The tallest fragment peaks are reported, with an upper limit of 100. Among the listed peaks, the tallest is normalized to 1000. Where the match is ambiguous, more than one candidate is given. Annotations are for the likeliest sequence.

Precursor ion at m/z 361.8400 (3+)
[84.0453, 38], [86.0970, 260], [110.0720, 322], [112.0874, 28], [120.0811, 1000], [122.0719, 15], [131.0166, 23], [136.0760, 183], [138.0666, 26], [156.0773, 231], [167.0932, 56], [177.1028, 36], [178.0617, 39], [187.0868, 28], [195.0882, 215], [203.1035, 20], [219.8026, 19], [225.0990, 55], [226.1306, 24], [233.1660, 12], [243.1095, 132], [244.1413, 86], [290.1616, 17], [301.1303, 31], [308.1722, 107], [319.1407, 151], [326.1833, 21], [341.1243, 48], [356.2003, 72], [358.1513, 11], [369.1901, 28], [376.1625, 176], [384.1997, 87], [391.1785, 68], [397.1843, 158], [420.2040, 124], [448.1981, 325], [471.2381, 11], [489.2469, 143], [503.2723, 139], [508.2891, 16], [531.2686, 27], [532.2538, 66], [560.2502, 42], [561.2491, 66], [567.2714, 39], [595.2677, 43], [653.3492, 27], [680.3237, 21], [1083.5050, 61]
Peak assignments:
m/z 319.1407: y2 +HY
m/z 376.1625: y3 +G
m/z 489.2469: y4 +I
m/z 244.1413: b2 +RS
m/z 391.1785: b3 +M(+15.99)
m/z 448.1981: b4 +G
m/z 595.2677: b5 +F
m/z 301.1303: y2-H2O
m/z 358.1513: y3-H2O
m/z 471.2381: y4-H2O
m/z 226.1306: b2-H2O
m/z 187.0868: b3-H2O++
m/z 384.1997: b4-CH4SO
m/z 531.2686: b5-CH4SO
m/z 420.2040: a4
m/z 567.2714: a5
m/z 1083.5050: prec
m/z 167.0932: GH-CO internal
m/z 195.0882: GH internal
m/z 308.1722: IGH internal
m/z 86.0970: imm L/I
m/z 110.0720: imm H
m/z 112.0874: imm R-NH3
m/z 120.0811: imm F
m/z 136.0760: imm Y
Peptide call: RSM(+15.99)GFIGHY
Assignment confidence: 0.99
Chemical formula: C48H70N14O13S
Error: +1.3 ppm
Matched intensity: 73%
Taxon: Homo sapiens
Observed mass: 1082.498 Da

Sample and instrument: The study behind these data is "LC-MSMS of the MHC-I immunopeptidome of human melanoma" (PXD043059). Sample from Homo sapiens. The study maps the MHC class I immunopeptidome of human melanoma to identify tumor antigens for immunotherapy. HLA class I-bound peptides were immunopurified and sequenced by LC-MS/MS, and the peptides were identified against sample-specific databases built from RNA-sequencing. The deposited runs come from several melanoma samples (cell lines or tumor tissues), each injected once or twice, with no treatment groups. Enzyme: none (no digestion step). Acquired on orbitrap.